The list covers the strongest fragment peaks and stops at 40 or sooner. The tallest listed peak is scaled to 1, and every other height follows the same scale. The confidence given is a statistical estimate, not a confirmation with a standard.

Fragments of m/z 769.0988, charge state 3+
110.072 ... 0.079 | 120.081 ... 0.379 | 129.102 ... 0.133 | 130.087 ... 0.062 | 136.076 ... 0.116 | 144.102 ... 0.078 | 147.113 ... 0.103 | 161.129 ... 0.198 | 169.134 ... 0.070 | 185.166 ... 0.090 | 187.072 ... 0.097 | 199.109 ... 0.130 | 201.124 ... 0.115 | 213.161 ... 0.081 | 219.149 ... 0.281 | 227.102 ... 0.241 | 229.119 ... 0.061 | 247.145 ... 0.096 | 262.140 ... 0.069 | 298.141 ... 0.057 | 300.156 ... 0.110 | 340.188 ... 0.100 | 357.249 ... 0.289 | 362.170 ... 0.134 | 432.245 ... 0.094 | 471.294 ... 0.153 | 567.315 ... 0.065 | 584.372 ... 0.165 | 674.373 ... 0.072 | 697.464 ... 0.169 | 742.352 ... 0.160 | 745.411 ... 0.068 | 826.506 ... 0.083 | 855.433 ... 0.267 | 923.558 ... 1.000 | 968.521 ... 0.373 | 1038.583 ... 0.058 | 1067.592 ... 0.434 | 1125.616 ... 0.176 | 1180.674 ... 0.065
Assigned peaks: none
Likeliest peptide: none found
Precursor neutral mass: 2304.275 Da

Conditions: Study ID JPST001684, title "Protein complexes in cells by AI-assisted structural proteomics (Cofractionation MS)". The sample is from Bacillus subtilis subsp. subtilis str. 168. Sample details: strain: 168. Digestion of the proteins employed trypsin. Data were collected on Q Exactive.